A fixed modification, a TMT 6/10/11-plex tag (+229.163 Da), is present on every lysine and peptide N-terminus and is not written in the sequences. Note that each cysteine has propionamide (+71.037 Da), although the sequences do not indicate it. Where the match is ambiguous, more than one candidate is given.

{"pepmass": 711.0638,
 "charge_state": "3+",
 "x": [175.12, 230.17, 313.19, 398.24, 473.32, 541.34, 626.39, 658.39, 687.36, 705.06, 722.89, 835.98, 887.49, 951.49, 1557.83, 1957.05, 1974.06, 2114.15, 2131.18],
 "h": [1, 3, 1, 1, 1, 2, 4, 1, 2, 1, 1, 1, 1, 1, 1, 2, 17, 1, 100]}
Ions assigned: 175.12 y1, 230.17 tag ion, 658.39 y10^2+, 687.36 b4, 705.06 precursor-H2O^3+, 722.89 b9^2+, 835.98 b11^2+, 887.49 y8, 1557.83 b10, 1957.05 b14, 2131.18 precursor
Hits:
1. QEAEEAKEALLQASR (good)
Chemical formula: C85[13C]8H157N23[15N]2O31
Theoretical neutral mass: 2130.1686 Da
Matched intensity: 80%
Bonds covered: 7 of 14
Order not shown by the fragments: Q1-E4, A6-K7, E8-A9, Q12-S14

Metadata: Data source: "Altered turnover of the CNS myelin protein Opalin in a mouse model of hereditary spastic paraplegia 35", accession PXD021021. Sample: Mus musculus. Conditions of this sample: material: brain myelin; mixed conditions: wild type and FA2H knockout at 6, 13 and 17 months. The digestion used trypsin. The mass spectrometer was LTQ Orbitrap Velos. Multiply charged fragments may be listed at their singly charged m/z, since the data were charge-deconvoluted.